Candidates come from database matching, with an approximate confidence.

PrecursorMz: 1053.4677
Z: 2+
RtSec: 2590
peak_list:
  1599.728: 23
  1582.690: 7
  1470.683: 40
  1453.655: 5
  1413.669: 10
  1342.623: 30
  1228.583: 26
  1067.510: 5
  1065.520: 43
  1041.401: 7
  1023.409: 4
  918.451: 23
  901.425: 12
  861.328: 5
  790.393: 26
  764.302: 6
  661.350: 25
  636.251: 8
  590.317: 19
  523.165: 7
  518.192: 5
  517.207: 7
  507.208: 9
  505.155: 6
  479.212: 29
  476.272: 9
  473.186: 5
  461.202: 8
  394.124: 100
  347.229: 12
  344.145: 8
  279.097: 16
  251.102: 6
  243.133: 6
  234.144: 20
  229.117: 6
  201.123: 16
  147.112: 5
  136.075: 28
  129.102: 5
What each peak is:
mz,ion
147.112,y(1)
234.144,y(2)
347.229,y(3)
476.272,y(4)
590.317,y(5)
661.350,y(6)
790.393,y(7)
918.451,y(8)
1065.520,y(9)
1228.583,y(10)
1342.623,y(11)
1413.669,y(12)
1470.683,y(13)
1599.728,y(14)
279.097,b(2)
394.124,b(3)
507.208,b(4)
636.251,b(5)
764.302,b(7)
129.102,y(1)-H2O
901.425,y(8)-NH3
1453.655,y(13)-NH3
1582.690,y(14)-NH3
861.328,b(8)-NH3
1023.409,b(9)-H2O
251.102,a(2)
479.212,a(4)
201.123,internal LS
229.117,internal DI
243.133,internal IE
344.145,internal DDI
473.186,internal DDIE
136.075,imm(Y)
Candidate: YDDIEGANYFQQ[Deamidated]ANELSK
Estimated probability: 0.98
Alternative assignments: none
Calculated mass: 2104.9225 Da; Species: Homo sapiens; Observed mass: 2104.921 Da

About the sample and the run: Sample: Homo sapiens. Digestion: trypsin. Note that fragmentation was by HCD.